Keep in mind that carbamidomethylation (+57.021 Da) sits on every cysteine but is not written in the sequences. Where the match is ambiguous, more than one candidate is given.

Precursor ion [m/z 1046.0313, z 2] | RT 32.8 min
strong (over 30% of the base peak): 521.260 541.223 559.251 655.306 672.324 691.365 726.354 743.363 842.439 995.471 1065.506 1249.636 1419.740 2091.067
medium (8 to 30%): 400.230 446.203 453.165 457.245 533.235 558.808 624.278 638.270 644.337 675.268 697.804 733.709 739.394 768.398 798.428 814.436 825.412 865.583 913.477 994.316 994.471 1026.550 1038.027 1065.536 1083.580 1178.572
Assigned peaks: 521.26 y5, 691.37 y7 +GL, 994.47 y10 +STD, 1065.51 y11 +A, 1178.57 y12 +L, 1249.64 y13 +A, 1419.74 y15 +AV, 559.25 b6, 672.32 b7 +I, 743.36 b8 +A, 842.44 b9 +V, 913.48 b10 +A, 1026.55 b11 +L, 655.31 b7-NH3, 726.35 b8-NH3, 825.41 b9-NH3, 644.34 a7, 2091.07 prec
Possible sequences:
- SAQASNIAVALASTDGLSAESK (90%)
Formula: C86H147N25O35 | Calculated mass: 2090.0491 Da | Error: -0.5 ppm | Explained intensity: 65% | Precursor neutral mass: 2090.048 Da

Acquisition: The biological material was derived from Nicotiana benthamiana. The proteins had been digested by trypsin.